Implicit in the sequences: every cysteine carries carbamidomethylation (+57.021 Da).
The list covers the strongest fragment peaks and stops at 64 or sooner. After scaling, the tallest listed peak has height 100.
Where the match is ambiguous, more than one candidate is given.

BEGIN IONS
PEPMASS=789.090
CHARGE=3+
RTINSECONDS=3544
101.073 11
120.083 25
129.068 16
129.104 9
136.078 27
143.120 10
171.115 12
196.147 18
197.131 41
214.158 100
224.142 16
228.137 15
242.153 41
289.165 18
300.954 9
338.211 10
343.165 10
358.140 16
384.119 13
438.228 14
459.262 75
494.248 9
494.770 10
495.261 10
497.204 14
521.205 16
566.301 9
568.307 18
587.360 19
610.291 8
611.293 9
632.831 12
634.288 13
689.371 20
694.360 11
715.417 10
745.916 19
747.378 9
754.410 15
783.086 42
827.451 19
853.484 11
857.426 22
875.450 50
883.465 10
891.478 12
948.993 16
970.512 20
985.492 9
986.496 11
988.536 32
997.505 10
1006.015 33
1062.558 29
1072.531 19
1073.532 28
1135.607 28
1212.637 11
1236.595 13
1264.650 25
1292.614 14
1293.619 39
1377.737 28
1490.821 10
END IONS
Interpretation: QIINDQYILEFICQKPNTK (0.99)
Share of listed intensity explained: 70%
Bond coverage: 14 of 18
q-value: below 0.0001
Protein's organism: Carnobacterium divergens
Neutral mass: 2364.248 Da
Stretches of unproven order: Q1-I2, P16-K19
Ions assigned: a2+ at 214.158 | y4+ at 459.262 | y7+ at 875.450 | p-H2O+++ at 783.086 | b2+ at 242.153 | y16++ at 1006.015 | y8+ at 988.536 | y17++ at 1062.558 | y9+ at 1135.607 | y11+ at 1377.737 | immonium Y at 136.078 | y10+ at 1264.650 | immonium F at 120.083 | b7-H2O+ at 857.426 | b8-H2O+ at 970.512 | y11++ at 689.371 | y13++ at 827.451 | y12++ at 745.916 | y5+ at 587.360 | y9++ at 568.307 | y15++ at 948.993 | internal-NDQ at 358.140 | b2-H2O+ at 224.142 | internal-NDQY at 521.205 | internal-IN at 228.137 | y7++ at 438.228 | y14++ at 891.478 | y10++ at 632.831 | b6-H2O+ at 694.360 | b10-H2O+ at 1212.637 | a1+ at 101.073 | y6+ at 715.417 | y8++ at 494.770 | internal-IND at 343.165 | y12+ at 1490.821 | y16-NH3++ at 997.505 | b3-NH3+ at 338.211 | y1-H2O+ at 129.104 | b5-H2O+ at 566.301

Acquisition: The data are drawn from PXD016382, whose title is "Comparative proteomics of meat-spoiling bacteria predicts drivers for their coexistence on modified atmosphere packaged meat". Recorded for this sample: material: bacterial cells; medium: meat simulation medium; time: exponential growth phase. enzyme=trypsin. Acquisition: HCD on Q Exactive HF-X.